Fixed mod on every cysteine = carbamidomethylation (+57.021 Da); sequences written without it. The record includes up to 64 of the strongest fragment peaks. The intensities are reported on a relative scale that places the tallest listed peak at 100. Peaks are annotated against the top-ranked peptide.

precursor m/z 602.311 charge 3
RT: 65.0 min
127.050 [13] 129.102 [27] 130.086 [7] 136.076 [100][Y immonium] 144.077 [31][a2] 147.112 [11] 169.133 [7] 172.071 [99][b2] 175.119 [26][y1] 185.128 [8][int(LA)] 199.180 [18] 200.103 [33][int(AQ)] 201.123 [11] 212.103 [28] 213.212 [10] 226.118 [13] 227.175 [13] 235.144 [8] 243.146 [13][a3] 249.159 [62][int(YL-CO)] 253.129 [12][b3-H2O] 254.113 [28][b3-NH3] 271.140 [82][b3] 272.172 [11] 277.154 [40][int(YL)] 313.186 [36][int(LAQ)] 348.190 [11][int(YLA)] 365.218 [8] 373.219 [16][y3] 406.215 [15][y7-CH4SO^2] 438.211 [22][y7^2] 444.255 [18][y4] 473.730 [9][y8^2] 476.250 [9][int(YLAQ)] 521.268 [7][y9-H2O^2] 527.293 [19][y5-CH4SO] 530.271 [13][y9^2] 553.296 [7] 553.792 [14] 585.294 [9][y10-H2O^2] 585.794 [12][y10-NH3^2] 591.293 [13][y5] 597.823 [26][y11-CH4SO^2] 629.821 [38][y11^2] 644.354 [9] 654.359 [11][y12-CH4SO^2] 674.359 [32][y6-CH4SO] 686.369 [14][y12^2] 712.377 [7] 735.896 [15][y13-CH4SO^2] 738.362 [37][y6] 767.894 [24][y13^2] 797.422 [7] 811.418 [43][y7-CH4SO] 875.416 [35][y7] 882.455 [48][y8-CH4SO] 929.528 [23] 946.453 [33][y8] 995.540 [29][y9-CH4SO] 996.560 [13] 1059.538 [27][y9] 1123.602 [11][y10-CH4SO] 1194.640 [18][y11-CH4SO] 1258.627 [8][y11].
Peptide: NGVYLAQLAHFM[Oxidation]APTR, 99%
Monoisotopic mass: 1803.9090 Da; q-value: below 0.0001; Protein: Ras GTPase-activating-like protein IQGAP1 (DPMN_106592, A0A9D4K591); Precursor neutral mass: 1803.911 Da

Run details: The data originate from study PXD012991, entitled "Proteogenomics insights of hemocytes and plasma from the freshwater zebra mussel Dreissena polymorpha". The material is from Dreissena polymorpha. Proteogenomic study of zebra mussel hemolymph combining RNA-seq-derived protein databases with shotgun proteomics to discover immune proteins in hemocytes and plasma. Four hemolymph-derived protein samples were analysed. Proteolysis was carried out with trypsin. Which instrument? Q Exactive.